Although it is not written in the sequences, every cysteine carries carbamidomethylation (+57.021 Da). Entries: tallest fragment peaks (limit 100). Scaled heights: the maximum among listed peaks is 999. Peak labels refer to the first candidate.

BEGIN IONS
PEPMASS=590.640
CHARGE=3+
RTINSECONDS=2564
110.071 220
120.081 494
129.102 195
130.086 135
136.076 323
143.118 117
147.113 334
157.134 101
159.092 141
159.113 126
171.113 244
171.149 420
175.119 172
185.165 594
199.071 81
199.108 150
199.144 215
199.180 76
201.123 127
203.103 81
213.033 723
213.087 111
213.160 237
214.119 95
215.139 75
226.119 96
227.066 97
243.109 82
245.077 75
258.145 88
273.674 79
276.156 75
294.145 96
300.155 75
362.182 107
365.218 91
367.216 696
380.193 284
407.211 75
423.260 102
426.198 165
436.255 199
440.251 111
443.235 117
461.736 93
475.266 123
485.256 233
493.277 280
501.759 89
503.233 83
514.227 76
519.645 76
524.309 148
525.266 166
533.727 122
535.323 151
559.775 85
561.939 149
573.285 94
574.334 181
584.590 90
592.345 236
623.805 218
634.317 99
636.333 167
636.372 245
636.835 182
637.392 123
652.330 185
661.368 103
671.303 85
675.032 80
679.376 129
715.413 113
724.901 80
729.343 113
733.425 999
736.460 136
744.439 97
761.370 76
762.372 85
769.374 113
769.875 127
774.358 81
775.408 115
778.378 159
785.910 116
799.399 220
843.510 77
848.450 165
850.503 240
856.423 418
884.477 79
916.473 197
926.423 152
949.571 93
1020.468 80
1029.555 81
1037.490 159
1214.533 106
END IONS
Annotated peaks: {"y1": 147.11, "y3": 365.22, "y4": 436.26, "y5": 535.32, "y6": 636.37, "y7": 733.43, "y7²⁺": 367.22, "y8": 848.45, "b3": 380.19, "b4": 493.28, "b5": 592.35, "b6": 679.38, "b8²⁺": 461.74, "b9": 1037.49, "y1-H2O": 129.10, "y1-NH3": 130.09, "y7-H2O": 715.41, "b3-H2O": 362.18, "b4-H2O": 475.27, "b5-H2O": 574.33, "b6-H2O": 661.37, "b7-H2O": 775.41, "b9-NH3": 1020.47, "a2": 215.14, "internal PTVAA": 440.25, "immonium H": 110.07, "immonium F": 120.08}
Candidate: EIHLVSNEDPTVAAFK (99%)
PTMs: none | Calculated monoisotopic mass: 1768.8996 Da | Intensity explained: 36% | Bonds covered: 11 of 15 | From protein: Protein mono-ADP-ribosyltransferase PARP9 (PARP9, Q8IXQ6) | Protein positions: 274-289 | Organism: Homo sapiens

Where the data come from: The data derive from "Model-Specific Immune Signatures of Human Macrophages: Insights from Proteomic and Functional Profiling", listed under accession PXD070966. Source organism: Homo sapiens. Recorded for this sample: material: PBMC-derived macrophages; treatment: IFN-gamma; dose: 10 ng/mL; time: 48 h; medium: RPMI-1640 with 5% human serum and M-CSF. The sample was digested using trypsin. The measurements used Orbitrap Exploris 480 as the mass spectrometer and HCD for fragmentation.